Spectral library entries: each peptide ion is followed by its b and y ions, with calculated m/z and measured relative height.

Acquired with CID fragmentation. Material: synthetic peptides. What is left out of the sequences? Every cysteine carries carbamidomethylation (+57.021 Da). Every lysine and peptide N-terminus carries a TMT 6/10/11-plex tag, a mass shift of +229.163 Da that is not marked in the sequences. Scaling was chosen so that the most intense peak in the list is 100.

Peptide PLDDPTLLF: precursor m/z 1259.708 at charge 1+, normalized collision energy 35
1. [440.307] 3 b2
2. [555.334] 32 b3
3. [670.361] 100 b4
4. [767.414] 1 b5
5. [820.409] 2 y7
6. [868.461] 7 b6
7. [981.545] 38 b7
8. [1094.630] 71 b8

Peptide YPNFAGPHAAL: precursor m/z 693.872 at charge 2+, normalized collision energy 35
1. [393.234] 5 b1
2. [411.235] 1 y4
3. [508.288] 3 y5
4. [557.288] 38 b8 2+
5. [565.309] 5 y6
6. [592.806] 87 b9 2+
7. [604.329] 1 b3
8. [628.325] 100 b10 2+
9. [636.346] 2 y7
10. [751.398] 3 b4
11. [822.435] 11 b5
12. [879.456] 10 b6
13. [976.509] 1 b7
14. [994.510] 5 y10

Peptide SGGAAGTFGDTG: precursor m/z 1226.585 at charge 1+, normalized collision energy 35
1. [374.224] 1 b2
2. [431.245] 5 b3
3. [502.282] 10 b4
4. [573.319] 13 b5
5. [630.341] 9 b6
6. [731.389] 15 b7
7. [878.457] 13 b8
8. [910.390] 1 y11
9. [935.478] 9 b9
10. [1050.505] 100 b10
11. [1151.553] 11 b11

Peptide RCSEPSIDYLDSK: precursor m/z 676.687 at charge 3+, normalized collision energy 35
1. [317.171] 2 b3 2+
2. [376.276] 5 y1
3. [381.692] 14 b4 2+
4. [463.308] 41 y2
5. [473.734] 6 b6 2+
6. [530.276] 7 b7 2+
7. [578.335] 39 y3
8. [587.790] 100 b8 2+
9. [633.843] 2 y9 2+
10. [669.321] 17 b9 2+
11. [691.419] 14 y4
12. [725.864] 31 b10 2+
13. [762.377] 5 b4
14. [783.377] 35 b11 2+
15. [826.893] 4 b12 2+
16. [854.482] 35 y5
17. [946.461] 2 b6
18. [969.509] 8 y6
19. [1059.545] 2 b7
20. [1174.572] 3 b8
21. [1266.678] 5 y9
22. [1337.636] 1 b9

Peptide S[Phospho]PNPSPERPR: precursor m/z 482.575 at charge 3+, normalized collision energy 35
1. [175.119] 10 y1
2. [214.640] 9 y3 2+
3. [272.172] 7 y2
4. [327.688] 16 y5 2+
5. [371.204] 4 y6 2+
6. [397.169] 43 b1
7. [419.730] 90 y7 2+
8. [428.273] 7 y3
9. [476.752] 14 y8 2+
10. [494.221] 1 b2
11. [525.278] 100 y9 2+
12. [557.315] 3 y4
13. [587.776] 16 b8 2+
14. [608.264] 50 b3
15. [636.303] 9 b9 2+
16. [654.368] 32 y5
17. [705.317] 1 b4
18. [741.400] 1 y6
19. [792.349] 4 b5
20. [838.453] 3 y7
21. [1018.444] 2 b7

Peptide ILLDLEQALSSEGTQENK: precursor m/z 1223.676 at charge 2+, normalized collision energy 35
1. [343.254] 2 b1
2. [376.276] 5 y1
3. [456.338] 24 b2
4. [490.319] 13 y2
5. [569.422] 17 b3
6. [619.361] 13 y3
7. [684.449] 100 b4
8. [747.420] 13 y4
9. [797.533] 26 b5
10. [848.468] 9 y5
11. [905.489] 56 y6
12. [926.576] 56 b6
13. [1034.532] 25 y7
14. [1054.635] 53 b7
15. [1121.564] 48 y8
16. [1125.672] 81 b8
17. [1208.596] 51 y9
18. [1238.756] 41 b9
19. [1321.680] 48 y10
20. [1325.788] 25 b10
21. [1392.717] 38 y11
22. [1412.820] 3 b11
23. [1520.775] 32 y12
24. [1541.862] 17 b12
25. [1598.884] 7 b13
26. [1649.818] 26 y13
27. [1699.932] 7 b14
28. [1762.902] 59 y14
29. [1827.990] 6 b15
30. [1877.929] 25 y15
31. [1957.033] 9 b16
32. [1991.013] 8 y16

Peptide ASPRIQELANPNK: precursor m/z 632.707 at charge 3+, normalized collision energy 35
1. [294.189] 14 y3 2+
2. [301.207] 8 b1
3. [321.200] 7 b4 2+
4. [351.211] 2 y4 2+
5. [376.276] 22 y1
6. [377.742] 6 b5 2+
7. [388.239] 5 b2
8. [441.772] 4 b6 2+
9. [443.271] 2 y6 2+
10. [485.292] 3 b3
11. [490.319] 15 y2
12. [506.293] 26 b7 2+
13. [562.835] 24 b8 2+
14. [571.822] 5 y8 2+
15. [587.371] 83 y3
16. [598.353] 35 b9 2+
17. [641.393] 7 b4
18. [655.375] 100 b10 2+
19. [701.414] 22 y4
20. [703.901] 12 b11 2+
21. [706.415] 1 y10 2+
22. [754.477] 2 b5
23. [754.941] 12 y11 2+
24. [760.923] 19 b12 2+
25. [772.451] 16 y5
26. [798.457] 10 y12 2+
27. [885.536] 16 y6
28. [1011.578] 2 b7
29. [1014.578] 1 y7
30. [1124.662] 3 b8
31. [1142.637] 1 y8
32. [1195.700] 6 b9
33. [1309.743] 7 b10

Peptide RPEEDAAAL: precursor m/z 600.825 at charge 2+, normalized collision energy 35
1. [203.139] 2 y2
2. [371.208] 6 b4 2+
3. [386.271] 4 b1
4. [428.722] 98 b5 2+
5. [464.240] 18 b6 2+
6. [499.759] 69 b7 2+
7. [535.277] 100 b8 2+
8. [589.283] 7 y6
9. [612.367] 12 b3
10. [741.409] 1 b4
11. [815.378] 2 y8
12. [856.436] 3 b5
13. [927.473] 4 b6
14. [998.510] 10 b7
15. [1069.548] 5 b8

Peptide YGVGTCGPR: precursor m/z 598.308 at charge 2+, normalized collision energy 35
1. [175.119] 3 y1
2. [272.172] 4 y2
3. [295.639] 2 y5 2+
4. [329.193] 10 y3
5. [393.234] 41 b1
6. [450.255] 29 b2
7. [489.224] 8 y4
8. [549.323] 50 b3
9. [606.345] 19 b4
10. [647.293] 51 y6
11. [707.393] 35 b5
12. [746.361] 17 y7
13. [803.383] 100 y8
14. [867.423] 48 b6
15. [924.445] 52 b7
16. [1021.497] 8 b8

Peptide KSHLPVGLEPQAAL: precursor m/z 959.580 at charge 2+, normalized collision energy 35
1. [499.287] 27 y5
2. [587.428] 7 b1
3. [589.377] 3 b7 2+
4. [628.330] 2 y6
5. [645.919] 14 b8 2+
6. [674.460] 2 b2
7. [710.440] 51 b9 2+
8. [741.414] 2 y7
9. [758.966] 6 b10 2+
10. [798.436] 5 y8
11. [811.519] 16 b3
12. [822.995] 34 b11 2+
13. [858.514] 63 b12 2+
14. [894.033] 100 b13 2+
15. [897.504] 4 y9
16. [924.603] 62 b4
17. [994.557] 35 y10
18. [1021.656] 1 b5
19. [1107.641] 5 y11
20. [1120.724] 18 b6
21. [1177.746] 2 b7
22. [1244.700] 1 y12
23. [1290.830] 14 b8
24. [1331.732] 3 y13
25. [1419.872] 69 b9

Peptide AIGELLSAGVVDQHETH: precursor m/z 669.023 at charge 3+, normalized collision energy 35
1. [257.124] 7 y2
2. [301.207] 3 b1
3. [326.146] 3 y5 2+
4. [383.659] 4 y6 2+
5. [386.167] 6 y3
6. [414.291] 36 b2
7. [433.194] 16 y7 2+
8. [471.313] 3 b3
9. [482.728] 12 y8 2+
10. [511.239] 26 y9 2+
11. [523.226] 14 y4
12. [546.757] 19 y10 2+
13. [590.273] 26 y11 2+
14. [600.355] 52 b4
15. [646.815] 10 y12 2+
16. [651.284] 15 y5
17. [703.357] 3 y13 2+
18. [713.440] 100 b5
19. [766.311] 61 y6
20. [767.878] 6 y14 2+
21. [796.389] 6 y15 2+
22. [810.451] 14 b14 2+
23. [826.524] 51 b6
24. [852.931] 1 y16 2+
25. [865.380] 69 y7
26. [874.973] 36 b15 2+
27. [913.556] 18 b7
28. [925.497] 48 b16 2+
29. [964.448] 12 y8
30. [984.593] 11 b8
31. [1021.470] 44 y9
32. [1041.614] 33 b9
33. [1092.507] 10 y10
34. [1140.683] 9 b10
35. [1179.539] 17 y11
36. [1239.751] 2 b11
37. [1354.778] 5 b12
38. [1482.837] 1 b13

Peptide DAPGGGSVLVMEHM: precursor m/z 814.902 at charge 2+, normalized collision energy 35
1. [287.117] 22 y2
2. [345.197] 18 b1
3. [416.160] 25 y3
4. [513.287] 2 b3
5. [547.200] 26 y4
6. [570.308] 4 b4
7. [627.330] 4 b5
8. [646.269] 15 y5
9. [684.351] 5 b6
10. [740.377] 57 b13 2+
11. [759.353] 13 y6
12. [771.383] 15 b7
13. [858.421] 3 y7
14. [870.452] 46 b8
15. [945.453] 2 y8
16. [983.536] 62 b9
17. [1002.475] 2 y9
18. [1059.496] 2 y10
19. [1082.604] 85 b10
20. [1116.518] 3 y11
21. [1213.645] 61 b11
22. [1284.608] 10 y13
23. [1342.687] 100 b12